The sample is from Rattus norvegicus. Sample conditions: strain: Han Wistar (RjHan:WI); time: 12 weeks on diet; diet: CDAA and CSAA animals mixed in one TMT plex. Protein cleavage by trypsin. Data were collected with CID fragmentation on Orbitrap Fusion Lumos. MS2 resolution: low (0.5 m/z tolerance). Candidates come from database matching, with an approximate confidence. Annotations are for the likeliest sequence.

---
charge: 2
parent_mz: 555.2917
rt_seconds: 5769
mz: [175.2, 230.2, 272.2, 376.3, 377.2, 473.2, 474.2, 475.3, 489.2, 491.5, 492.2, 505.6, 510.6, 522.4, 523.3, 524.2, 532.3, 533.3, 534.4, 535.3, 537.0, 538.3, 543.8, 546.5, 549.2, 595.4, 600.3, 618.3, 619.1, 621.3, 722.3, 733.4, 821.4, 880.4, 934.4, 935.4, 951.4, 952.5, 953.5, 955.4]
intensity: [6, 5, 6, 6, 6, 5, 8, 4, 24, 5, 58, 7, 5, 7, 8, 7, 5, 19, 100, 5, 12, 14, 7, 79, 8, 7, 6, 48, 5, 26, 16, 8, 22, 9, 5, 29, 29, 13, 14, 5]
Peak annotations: y1 at 175.2, y4 at 489.2, y5 at 618.3, y6 at 733.4, b1 at 377.2, b2 at 492.2, b3 at 621.3, b4 at 722.3, b5 at 821.4, b6 at 935.4, y2-NH3 at 272.2, y5-H2O at 600.3, b2-H2O at 474.2, precursor-H2O++ at 546.5, y5 M+1 at 619.1
Best candidate: [TMT6plex]-FDETVNR (0.99)
Modified residues: a TMT 6/10/11-plex tag on the N-terminus
Elemental formula: C45[13C]4H77N12[15N]O16
Calculated mass: 1108.5716 Da
Matched intensity: 53%
Cleavages seen: 6 of 6
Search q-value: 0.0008
Protein match: Dolichyl-diphosphooligosaccharide--protein glycosyltransferase subunit 1 (Rpn1, P07153)
Protein positions: 494-500
Taxon: Rattus norvegicus
Observed mass: 1108.569 Da
Peptide ends: one end was not made by the enzyme
Order not fixed by the main ion series: none